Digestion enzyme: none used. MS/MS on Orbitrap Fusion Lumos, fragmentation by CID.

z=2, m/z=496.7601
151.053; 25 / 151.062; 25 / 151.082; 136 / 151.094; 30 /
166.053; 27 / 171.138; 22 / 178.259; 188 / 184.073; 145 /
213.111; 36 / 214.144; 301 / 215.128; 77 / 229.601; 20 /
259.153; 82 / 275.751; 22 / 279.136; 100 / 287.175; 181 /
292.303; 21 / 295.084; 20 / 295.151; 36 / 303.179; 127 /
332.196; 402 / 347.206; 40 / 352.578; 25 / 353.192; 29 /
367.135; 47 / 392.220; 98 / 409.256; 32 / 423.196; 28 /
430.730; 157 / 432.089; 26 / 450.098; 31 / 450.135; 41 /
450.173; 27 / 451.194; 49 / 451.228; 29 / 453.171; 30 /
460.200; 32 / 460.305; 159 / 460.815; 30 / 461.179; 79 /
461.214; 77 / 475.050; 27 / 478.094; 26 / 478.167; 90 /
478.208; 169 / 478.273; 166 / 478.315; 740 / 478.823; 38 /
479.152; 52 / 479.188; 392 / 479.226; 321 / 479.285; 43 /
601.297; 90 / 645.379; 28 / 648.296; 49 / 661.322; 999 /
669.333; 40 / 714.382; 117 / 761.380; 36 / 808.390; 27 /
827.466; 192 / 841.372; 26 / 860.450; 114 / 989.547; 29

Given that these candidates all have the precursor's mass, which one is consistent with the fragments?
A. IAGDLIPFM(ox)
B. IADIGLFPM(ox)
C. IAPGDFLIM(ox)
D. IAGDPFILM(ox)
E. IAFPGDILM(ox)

E = IAFPGDILM(ox).

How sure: 0.99
Fragment ions: 166.05 [y1], 279.14 [y2], 392.22 [y3], 661.32 [y6], 808.39 [y7], 332.20 [b3], 601.30 [b6], 714.38 [b7], 827.47 [b8]